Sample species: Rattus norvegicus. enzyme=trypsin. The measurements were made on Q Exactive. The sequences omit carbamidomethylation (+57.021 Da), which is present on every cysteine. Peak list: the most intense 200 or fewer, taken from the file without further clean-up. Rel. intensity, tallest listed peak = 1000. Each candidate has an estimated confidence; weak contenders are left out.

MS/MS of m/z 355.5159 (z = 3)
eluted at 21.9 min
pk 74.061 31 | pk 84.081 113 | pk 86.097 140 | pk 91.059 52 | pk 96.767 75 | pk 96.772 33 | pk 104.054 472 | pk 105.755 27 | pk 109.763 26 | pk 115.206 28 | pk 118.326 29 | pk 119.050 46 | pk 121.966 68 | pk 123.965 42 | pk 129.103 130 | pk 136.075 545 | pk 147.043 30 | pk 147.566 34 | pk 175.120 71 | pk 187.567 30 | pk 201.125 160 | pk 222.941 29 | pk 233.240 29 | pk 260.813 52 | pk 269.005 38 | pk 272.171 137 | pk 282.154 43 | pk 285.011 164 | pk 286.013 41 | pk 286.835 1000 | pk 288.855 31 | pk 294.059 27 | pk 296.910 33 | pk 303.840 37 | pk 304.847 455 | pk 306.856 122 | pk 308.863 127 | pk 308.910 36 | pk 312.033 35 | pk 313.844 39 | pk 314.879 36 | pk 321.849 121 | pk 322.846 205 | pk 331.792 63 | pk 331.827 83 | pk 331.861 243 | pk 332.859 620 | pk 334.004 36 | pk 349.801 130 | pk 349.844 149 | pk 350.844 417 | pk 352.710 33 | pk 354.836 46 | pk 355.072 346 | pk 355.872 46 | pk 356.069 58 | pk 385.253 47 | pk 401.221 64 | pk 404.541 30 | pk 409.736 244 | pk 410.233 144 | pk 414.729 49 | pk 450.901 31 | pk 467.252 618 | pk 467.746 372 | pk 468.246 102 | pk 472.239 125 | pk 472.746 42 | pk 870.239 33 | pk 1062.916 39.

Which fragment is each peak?
Imm-L/I at 86.097, Imm-M at 104.054, Imm-Y at 136.075, y1 at 175.120, y2 at 272.171, parent-NH3(3+) at 349.844, y5(2+) at 352.710, y3 at 385.253, y6-NH3(2+) at 401.221, y6(2+) at 409.736, y6(2+) isotope at 410.233, y7(2+) at 467.252

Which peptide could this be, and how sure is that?
1) MDNYRIPR	secure

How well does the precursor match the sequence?
That is an error of +2.4 ppm, since the calculated m/z is 355.5150.

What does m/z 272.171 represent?
mz=272.171; ion=y2; description=the last 2 residues (PR), charge 1+

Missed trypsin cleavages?
Number missed: 1, directly after R5.

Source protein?
Peroxisomal acyl-coenzyme A oxidase 1 (Acox1, P07872), residues 242 to 249.